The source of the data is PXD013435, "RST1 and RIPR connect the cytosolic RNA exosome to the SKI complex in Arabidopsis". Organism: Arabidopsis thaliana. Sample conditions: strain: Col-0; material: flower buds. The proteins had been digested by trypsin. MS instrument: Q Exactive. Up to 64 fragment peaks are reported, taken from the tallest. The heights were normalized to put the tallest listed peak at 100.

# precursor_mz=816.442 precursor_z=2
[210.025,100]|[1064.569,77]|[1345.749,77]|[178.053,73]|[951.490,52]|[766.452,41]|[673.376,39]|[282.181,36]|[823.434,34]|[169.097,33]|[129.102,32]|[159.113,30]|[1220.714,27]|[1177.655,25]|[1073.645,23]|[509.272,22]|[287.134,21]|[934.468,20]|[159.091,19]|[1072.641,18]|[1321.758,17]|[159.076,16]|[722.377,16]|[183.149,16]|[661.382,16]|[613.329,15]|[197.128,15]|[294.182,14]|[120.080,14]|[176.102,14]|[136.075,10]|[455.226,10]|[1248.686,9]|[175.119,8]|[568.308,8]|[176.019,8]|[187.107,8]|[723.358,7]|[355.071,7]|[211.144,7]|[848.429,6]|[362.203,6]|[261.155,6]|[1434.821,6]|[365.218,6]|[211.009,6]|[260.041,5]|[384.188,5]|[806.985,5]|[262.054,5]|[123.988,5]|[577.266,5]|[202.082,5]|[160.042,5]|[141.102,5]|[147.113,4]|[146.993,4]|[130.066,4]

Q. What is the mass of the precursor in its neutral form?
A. Applying (m/z − 1.00728) × 2 yields 1630.869 Da.

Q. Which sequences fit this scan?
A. TGQPAILQTNVFTGGK
Estimated probability: 99%

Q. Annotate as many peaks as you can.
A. 1064.569: y10, 1345.749: y13, 951.490: y9, 673.376: y13(2+), 282.181: internal PAI, 823.434: y8, 169.097: internal PA, 129.102: y1-H2O, 1177.655: y11, 509.272: y5, 287.134: b3, 934.468: y9-NH3, 159.076: b2, 722.377: y7, 120.080: immonium F, 455.226: b5, 1248.686: y12, 568.308: b6, 187.107: y2-NH3, 362.203: y4, 261.155: y3, 384.188: b4, 141.102: internal PA-CO, 147.113: y1

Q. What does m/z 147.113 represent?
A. You are looking at y1 at m/z 147.113, which corresponds to the last residue (K), charge 1+.

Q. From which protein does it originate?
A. Xyloglucan endotransglucosylase/hydrolase protein 4 (XTH4, Q39099), residues 119 to 134 (shared; other genes: 1).

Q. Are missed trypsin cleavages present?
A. No, none.

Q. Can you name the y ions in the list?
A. y1, y3, y4, y5, y7, y8, y9, y10, y11, y12 and y13.